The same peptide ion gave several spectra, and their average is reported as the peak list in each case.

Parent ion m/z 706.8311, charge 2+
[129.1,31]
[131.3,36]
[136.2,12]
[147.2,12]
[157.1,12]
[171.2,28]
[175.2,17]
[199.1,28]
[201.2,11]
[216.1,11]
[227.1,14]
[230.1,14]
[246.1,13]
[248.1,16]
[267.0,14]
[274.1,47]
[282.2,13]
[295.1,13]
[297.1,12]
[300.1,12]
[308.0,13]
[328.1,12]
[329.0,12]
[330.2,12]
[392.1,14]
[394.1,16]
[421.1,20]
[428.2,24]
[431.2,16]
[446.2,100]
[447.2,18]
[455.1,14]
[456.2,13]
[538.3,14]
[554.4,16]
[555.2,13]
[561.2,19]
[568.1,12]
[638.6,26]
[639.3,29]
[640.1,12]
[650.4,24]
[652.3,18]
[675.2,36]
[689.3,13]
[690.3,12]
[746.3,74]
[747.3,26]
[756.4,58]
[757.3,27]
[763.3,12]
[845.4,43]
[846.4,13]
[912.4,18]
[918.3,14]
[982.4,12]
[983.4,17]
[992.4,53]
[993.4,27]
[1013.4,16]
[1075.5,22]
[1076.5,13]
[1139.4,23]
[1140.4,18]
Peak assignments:
y1 +K 147.2
y2 +T 248.1
y4 +PT 446.2
y5 +D 561.2
y6 +N 675.2
y7 +A 746.3
y8 +V 845.4
y9 +F 992.4
y10 +M[+15.9949] 1139.4
y11(2+) +C[+57.0215] 650.4
b2 +LC[+57.0215] 274.1
b3 +M[+15.9949] 421.1
b4 +F 568.1
y1-H2O 129.1
y2-H2O 230.1
y4-H2O 428.2
a2 246.1
a5 639.3
y4 13C 447.2
y7 13C 747.3
y8 13C 846.4
y9 13C 993.4
y10 13C 1140.4
Proposed sequence: LC[+57.0215]M[+15.9949]FVANDPTTK
Estimated probability: 99%
Explained intensity: 50% | Order not fixed by the main ion series: P9-T10

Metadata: Species sampled: Zea mays. The technique used to fragment the peptides was HCD. MS2 resolution: low (0.5 m/z tolerance).